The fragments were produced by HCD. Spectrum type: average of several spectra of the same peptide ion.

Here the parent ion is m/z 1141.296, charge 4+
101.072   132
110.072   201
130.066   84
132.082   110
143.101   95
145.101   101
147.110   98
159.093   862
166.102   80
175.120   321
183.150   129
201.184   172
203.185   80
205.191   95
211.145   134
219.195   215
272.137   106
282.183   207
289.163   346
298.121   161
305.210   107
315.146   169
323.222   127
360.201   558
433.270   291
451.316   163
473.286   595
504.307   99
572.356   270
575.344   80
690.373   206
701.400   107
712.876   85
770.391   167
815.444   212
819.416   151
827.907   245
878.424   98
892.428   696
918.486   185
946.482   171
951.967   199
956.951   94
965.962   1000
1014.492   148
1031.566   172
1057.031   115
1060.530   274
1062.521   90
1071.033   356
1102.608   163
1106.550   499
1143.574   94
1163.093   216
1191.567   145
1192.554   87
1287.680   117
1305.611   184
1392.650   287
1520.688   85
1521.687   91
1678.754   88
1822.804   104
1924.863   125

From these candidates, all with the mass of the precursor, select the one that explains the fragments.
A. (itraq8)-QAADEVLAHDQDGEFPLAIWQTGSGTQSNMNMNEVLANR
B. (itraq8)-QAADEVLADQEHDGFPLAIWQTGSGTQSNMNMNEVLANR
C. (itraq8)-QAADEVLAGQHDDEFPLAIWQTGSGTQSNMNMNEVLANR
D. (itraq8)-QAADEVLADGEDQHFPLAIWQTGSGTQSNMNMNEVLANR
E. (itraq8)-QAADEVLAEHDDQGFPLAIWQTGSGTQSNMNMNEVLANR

C ((itraq8)-QAADEVLAGQHDDEFPLAIWQTGSGTQSNMNMNEVLANR). The b and y ion matches total 31 for A, 30 for B, 33 for C, 30 for D and 30 for E.

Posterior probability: 99%
Marked peaks: [(101.072, "imm Q"), (110.072, "imm H"), (159.093, "imm W"), (175.120, "y1"), (183.150, "int PL-CO"), (211.145, "int PL"), (272.137, "y2-NH3"), (282.183, "int PLA"), (289.163, "y2"), (305.210, "intact tag"), (315.146, "int WQ"), (360.201, "y3"), (433.270, "b1"), (473.286, "y4"), (504.307, "b2"), (572.356, "y5"), (575.344, "b3"), (690.373, "b4"), (701.400, "y6"), (712.876, "b11++"), (770.391, "b12++"), (815.444, "y7"), (819.416, "b5"), (827.907, "b13++"), (892.428, "b14++"), (918.486, "b6"), (946.482, "y8"), (956.951, "b15-H2O++"), (965.962, "b15++"), (1014.492, "b16++"), (1031.566, "b7"), (1060.530, "y9"), (1062.521, "b17-NH3++"), (1071.033, "b17++"), (1102.608, "b8"), (1106.550, "b18++"), (1163.093, "b19++"), (1191.567, "y10"), (1192.554, "y10 13C"), (1287.680, "b10"), (1305.611, "y11"), (1392.650, "y12"), (1520.688, "y13"), (1521.687, "y13 13C"), (1678.754, "y15"), (1822.804, "y17")]